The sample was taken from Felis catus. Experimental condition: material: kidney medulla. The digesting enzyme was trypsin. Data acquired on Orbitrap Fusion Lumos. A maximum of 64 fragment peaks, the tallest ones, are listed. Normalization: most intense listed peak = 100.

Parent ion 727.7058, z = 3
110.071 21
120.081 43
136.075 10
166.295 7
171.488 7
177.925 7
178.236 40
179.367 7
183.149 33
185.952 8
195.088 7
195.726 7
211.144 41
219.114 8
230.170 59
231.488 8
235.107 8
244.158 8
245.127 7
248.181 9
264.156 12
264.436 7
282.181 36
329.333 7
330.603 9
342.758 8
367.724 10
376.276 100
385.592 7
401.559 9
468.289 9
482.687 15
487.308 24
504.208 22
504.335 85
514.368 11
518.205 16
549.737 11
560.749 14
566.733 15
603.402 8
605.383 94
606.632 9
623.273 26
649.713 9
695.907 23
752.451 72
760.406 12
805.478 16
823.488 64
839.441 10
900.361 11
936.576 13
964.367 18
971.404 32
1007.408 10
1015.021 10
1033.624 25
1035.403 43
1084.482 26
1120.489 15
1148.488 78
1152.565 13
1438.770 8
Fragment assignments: 376.276 is y1; 504.335 is y2; 605.383 is y3; 752.451 is y4; 823.488 is y5; 936.576 is y6; 1033.624 is y7; 235.107 is b2; 964.367 is b8; 482.687 is b8^2; 1035.403 is b9; 518.205 is b9^2; 1148.488 is b10; 623.273 is b11^2; 487.308 is y2-NH3; 244.158 is y2-NH3^2; 367.724 is y4-H2O^2; 805.478 is y5-H2O; 900.361 is b8-CH4SO; 971.404 is b9-CH4SO; 1084.482 is b10-CH4SO; 1007.408 is a9; 1120.489 is a10; 183.149 is int LP-CO; 195.088 is int GH; 211.144 is int LP; 219.114 is int AF; 282.181 is int ALP; 110.071 is imm(H); 120.081 is imm(F); 230.170 is intact tag
Assignment: FSC[+57.0215]M[+15.9949]VGHEALPLAFTQK[+229.1629] (prob. 0.99)
Chemical formula: C95[13C]4H154N23[15N]O27S2
Theoretical neutral mass: 2180.0961 Da
Share of listed intensity explained: 75%
Bond coverage: 10 of 16
Observed mass: 2180.096 Da